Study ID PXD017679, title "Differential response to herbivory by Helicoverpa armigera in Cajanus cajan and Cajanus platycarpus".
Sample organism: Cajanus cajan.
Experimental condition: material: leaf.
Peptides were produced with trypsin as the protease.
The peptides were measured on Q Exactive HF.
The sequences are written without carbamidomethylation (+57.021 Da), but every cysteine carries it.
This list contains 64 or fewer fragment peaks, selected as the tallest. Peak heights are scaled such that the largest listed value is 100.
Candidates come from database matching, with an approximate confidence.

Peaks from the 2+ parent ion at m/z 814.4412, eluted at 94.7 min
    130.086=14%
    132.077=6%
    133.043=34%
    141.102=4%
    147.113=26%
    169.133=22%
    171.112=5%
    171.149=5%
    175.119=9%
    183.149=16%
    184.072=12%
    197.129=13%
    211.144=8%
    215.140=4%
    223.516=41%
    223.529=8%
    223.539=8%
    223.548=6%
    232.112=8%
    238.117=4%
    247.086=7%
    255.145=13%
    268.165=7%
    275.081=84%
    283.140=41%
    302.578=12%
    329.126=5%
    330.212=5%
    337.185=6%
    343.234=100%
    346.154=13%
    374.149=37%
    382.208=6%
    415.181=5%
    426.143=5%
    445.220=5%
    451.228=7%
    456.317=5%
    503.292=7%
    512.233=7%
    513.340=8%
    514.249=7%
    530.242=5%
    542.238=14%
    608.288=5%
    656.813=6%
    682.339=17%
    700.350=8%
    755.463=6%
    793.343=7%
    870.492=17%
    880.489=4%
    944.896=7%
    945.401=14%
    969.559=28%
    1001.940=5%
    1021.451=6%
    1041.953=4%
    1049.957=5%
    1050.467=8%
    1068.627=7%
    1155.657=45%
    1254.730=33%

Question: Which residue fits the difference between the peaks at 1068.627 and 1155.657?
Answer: The observed gap, 87.030, agrees with the residue mass of serine (S), 87.032.

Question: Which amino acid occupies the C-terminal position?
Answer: K, lysine.

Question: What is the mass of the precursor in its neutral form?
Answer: Neutral mass: 1626.868 Da; formula: (m/z − 1.00728) × 2.

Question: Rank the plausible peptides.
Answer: GGCVVSVVDELGIPVK (0.99)

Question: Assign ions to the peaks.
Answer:
  147.113 y1
  343.234 y3
  456.317 y4
  513.340 y5
  755.463 y7
  870.492 y8
  969.559 y9
  1068.627 y10
  1155.657 y11
  1254.730 y12
  275.081 b3
  374.149 b4
  130.086 y1-NH3
  542.238 b6-H2O
  247.086 a3
  346.154 a4
  169.133 internal-PV-CO
  171.112 internal-LG
  183.149 internal-IP-CO
  197.129 internal-PV
  211.144 internal-IP
  268.165 internal-GIP
  415.181 internal-DELG
  133.043 immonium C(cam)